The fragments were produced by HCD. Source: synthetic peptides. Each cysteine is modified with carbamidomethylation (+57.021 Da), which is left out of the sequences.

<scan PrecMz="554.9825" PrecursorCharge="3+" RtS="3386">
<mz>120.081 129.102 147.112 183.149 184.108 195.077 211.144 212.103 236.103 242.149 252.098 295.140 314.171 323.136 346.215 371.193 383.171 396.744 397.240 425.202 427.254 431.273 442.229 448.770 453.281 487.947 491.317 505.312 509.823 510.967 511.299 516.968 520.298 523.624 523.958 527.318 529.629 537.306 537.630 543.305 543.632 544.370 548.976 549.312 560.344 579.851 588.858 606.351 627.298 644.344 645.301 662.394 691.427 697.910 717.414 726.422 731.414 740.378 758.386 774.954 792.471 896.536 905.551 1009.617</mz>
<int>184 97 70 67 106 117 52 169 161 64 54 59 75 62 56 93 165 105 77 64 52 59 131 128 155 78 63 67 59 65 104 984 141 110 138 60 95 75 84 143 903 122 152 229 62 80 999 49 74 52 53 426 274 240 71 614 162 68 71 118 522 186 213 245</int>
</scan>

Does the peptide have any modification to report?
No reportable modification.

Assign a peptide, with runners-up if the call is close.
NPGAFGTILTFLRAGK, probability 99%

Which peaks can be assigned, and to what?
588.858 = y11++, 516.968 = y15+++, 726.422 = y14++, 792.471 = y7+, 662.394 = y12++, 691.427 = y6+, 697.910 = y13++, 549.312 = prec-NH3+++, 905.551 = y8+, 120.081 = imm F, 212.103 = b2+, 453.281 = y8++, 548.976 = prec-H2O+++, 774.954 = y15++, 195.077 = b2-NH3+, 184.108 = a2+, 396.744 = y7++, 129.102 = y1-H2O+, 579.851 = y11-H2O++, 758.386 = b8+, 717.414 = y14-H2O++, 147.112 = y1+, 740.378 = b8-H2O+, 560.344 = y10++, 323.136 = b4-NH3+, 431.273 = y4+, 509.823 = y9++, 346.215 = y6++, 252.098 = b3-NH3+, 645.301 = b7+